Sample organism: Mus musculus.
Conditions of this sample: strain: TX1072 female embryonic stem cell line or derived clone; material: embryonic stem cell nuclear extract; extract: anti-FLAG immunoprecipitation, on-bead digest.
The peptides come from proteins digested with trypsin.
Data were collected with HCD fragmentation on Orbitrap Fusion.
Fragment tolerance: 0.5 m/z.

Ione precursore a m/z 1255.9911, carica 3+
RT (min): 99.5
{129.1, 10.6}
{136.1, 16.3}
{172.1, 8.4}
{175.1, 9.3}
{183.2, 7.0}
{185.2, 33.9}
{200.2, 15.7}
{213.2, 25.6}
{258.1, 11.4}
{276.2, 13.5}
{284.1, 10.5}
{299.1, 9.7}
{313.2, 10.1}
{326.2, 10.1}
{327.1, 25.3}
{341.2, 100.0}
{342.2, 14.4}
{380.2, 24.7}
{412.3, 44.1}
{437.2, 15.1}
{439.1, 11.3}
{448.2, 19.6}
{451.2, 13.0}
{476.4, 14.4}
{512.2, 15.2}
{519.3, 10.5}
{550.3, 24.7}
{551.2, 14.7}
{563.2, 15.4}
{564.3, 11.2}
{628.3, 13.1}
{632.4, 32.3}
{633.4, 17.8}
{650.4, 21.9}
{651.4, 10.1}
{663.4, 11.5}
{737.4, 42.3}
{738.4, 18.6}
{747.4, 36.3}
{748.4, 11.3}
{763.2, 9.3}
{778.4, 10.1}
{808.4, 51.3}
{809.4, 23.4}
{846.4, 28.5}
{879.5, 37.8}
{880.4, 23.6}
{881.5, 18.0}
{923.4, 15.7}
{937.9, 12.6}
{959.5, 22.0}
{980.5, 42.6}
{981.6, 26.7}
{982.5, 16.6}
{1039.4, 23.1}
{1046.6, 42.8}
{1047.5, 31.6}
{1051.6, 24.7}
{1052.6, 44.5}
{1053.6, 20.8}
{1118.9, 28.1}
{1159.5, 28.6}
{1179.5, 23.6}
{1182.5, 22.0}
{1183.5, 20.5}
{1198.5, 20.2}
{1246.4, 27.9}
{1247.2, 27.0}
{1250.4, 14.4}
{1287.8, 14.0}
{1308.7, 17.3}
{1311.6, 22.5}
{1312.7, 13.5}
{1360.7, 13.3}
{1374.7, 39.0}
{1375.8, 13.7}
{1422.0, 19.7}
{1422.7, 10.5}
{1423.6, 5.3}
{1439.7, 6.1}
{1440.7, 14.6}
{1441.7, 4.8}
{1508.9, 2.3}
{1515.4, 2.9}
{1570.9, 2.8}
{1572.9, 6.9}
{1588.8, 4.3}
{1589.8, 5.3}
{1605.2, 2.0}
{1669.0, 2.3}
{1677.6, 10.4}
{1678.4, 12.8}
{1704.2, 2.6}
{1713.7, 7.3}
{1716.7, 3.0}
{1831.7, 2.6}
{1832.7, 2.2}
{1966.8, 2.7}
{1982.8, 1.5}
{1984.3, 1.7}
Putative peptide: LVQAPLDADGDNVLQEKEQITISQLSLVDLAGSER isolated at M+1 - 0.45; LVQAPLDADGDN[Deamidated]VLQEKEQITISQLSLVDLAGSER - 0.15; LVQAPLDADGDNVLQEKEQ[Deamidated]ITISQLSLVDLAGSER - 0.10; LVQAPLDADGDNVLQ[Deamidated]EKEQITISQLSLVDLAGSER - 0.10; something unlisted - 0.20
From protein: Kinesin-like protein KIF23 (Kif23, E9Q5G3)
Location: 309-343
Organism: Mus musculus
Measured neutral mass: 3764.951 Da (M+1 peak)
Fragment annotation under the best match: 175.1: y1 +R, 448.2: y4 +GSE, 519.3: y5 +A, 632.4: y6 +L, 747.4: y7 +D, 846.4: y8 +V, 959.5: y9 +L, 1046.6: y10 +S, 1159.5: y11 +L, 1287.8: y12 +Q, 1374.7: y13 +S, 1588.8: y15 +TI, 1422.0: y26²⁺, 1677.6: y31²⁺, 1118.9: y31³⁺, 213.2: b2 +LV, 341.2: b3 +Q, 412.3: b4 +A, 737.4: b7 +PLD, 808.4: b8 +A, 923.4: b9 +D, 980.5: b10 +G, 1308.7: b13 +DNV, 1360.7: b25²⁺, 1570.9: y15-H2O, 185.2: a2, 313.2: a3, 633.4: y6+i, 738.4: b7+i, 748.4: y7+i, 809.4: b8+i, 981.6: b10+i, 1047.5: y10+i, 1375.8: y13+i, 1589.8: y15+i